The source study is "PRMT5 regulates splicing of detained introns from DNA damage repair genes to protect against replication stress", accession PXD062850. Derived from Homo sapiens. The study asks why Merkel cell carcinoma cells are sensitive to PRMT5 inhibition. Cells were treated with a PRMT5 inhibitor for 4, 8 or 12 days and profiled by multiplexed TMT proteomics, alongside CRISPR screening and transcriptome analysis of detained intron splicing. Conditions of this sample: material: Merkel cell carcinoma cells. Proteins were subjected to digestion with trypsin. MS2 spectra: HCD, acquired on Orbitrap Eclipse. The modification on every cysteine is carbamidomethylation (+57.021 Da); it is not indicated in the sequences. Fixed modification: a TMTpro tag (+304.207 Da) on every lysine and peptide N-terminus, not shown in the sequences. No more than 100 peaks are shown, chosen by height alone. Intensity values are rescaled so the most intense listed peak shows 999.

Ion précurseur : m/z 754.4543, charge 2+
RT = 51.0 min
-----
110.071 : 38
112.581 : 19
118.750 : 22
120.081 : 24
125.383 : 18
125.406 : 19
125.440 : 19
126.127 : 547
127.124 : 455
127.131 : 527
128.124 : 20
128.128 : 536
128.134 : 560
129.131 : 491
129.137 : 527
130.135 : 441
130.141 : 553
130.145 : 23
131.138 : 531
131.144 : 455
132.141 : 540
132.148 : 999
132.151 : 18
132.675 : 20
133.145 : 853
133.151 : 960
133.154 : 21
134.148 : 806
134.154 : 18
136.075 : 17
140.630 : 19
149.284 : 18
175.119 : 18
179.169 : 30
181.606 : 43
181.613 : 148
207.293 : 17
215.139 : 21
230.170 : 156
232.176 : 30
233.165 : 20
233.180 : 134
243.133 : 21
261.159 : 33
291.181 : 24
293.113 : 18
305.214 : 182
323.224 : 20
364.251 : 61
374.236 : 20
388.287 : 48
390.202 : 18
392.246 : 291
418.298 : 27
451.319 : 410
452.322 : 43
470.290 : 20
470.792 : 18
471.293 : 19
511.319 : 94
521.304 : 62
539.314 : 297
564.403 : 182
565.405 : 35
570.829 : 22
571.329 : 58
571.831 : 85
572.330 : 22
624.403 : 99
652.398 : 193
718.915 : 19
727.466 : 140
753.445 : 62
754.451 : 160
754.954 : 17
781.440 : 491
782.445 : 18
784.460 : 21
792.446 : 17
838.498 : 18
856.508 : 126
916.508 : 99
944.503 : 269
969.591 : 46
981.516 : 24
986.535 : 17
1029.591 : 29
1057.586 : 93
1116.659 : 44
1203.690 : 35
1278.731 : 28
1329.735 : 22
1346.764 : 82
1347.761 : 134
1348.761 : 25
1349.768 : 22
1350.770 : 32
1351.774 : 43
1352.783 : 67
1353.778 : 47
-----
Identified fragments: y1 +K = 451.319; y2 +I = 564.403; y3 +Y = 727.466; y4 +E = 856.508; y5 +I = 969.591; y6 +F = 1116.659; b1 +S = 392.246; b2 +F = 539.314; b3 +I = 652.398; b4 +E = 781.440; b5 +Y = 944.503; b6 +I = 1057.586; y4-H2O = 838.498; b2-H2O = 521.304; a1 = 364.251; a2 = 511.319; a3 = 624.403; a4 = 753.445; a5 = 916.508; a6 = 1029.591; prec(2+) = 754.451; int. IE-CO = 215.139; int. FI-CO = 233.165; int. IE = 243.133; int. FI = 261.159; int. EY = 293.113; int. FIE = 390.202; imm. F = 120.081; imm. Y = 136.075; cleaved tag = 305.214; reporter ion = 126.127; reporter ion = 127.124; reporter ion = 127.131; reporter ion = 128.124; reporter ion = 128.128; reporter ion = 128.134; reporter ion = 129.131; reporter ion = 129.137; reporter ion = 130.135; reporter ion = 130.141; reporter ion = 130.145; reporter ion = 131.138; reporter ion = 131.144; reporter ion = 132.141; reporter ion = 132.148; reporter ion = 132.151; reporter ion = 133.145; reporter ion = 133.151; reporter ion = 133.154; reporter ion = 134.148; reporter ion = 134.154; y1 iso1 = 452.322; y2 iso1 = 565.405; prec(2+) iso1 = 754.954; b4 iso1 = 782.445
Best candidate: SFIEYIK
Match confidence: 99%
Runners-up: nothing close
Elemental formula: C60[13C]14H116N10[15N]4O18; Monoisotopic mass: 1506.8943 Da; Cleavages seen: 6 of 6; Residues whose order the peaks leave open: none